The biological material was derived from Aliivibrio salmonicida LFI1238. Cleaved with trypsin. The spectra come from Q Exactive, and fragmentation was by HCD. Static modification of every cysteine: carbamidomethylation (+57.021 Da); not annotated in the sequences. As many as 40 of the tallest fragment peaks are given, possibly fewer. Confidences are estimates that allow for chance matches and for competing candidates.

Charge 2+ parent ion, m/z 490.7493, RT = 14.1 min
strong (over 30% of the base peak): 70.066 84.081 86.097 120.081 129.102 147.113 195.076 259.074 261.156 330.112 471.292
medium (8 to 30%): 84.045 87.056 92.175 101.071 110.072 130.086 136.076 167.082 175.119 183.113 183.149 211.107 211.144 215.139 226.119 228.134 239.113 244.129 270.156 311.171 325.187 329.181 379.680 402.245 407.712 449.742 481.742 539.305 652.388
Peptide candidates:
#1 QM[Oxidation]AYPINK, 90%
Modifications: oxidation on M2; Molecular formula: C43H69N11O13S; Monoisotopic mass: 979.4797 Da; Error: +4.4 ppm; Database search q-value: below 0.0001; From protein: Small ribosomal subunit protein bS6 (rpsF, B6EMP6); Precursor neutral mass: 979.484 Da
Labelled peaks: 147.11 = y1+, 261.16 = y2+, 471.29 = y4+, 129.10 = y1-H2O+, 130.09 = y1-NH3+, 244.13 = y2-NH3+, 259.07 = b2-NH3+, 330.11 = b3-NH3+, 101.07 = a1+, 481.74 = parent-H2O++, 183.15 = int. PI-CO, 211.14 = int. PI, 228.13 = int. IN, 325.19 = int. PIN, 70.07 = immonium P, 84.05 = immonium Q-NH3, 84.08 = immonium K-NH3, 86.10 = immonium L/I, 87.06 = immonium N, 136.08 = immonium Y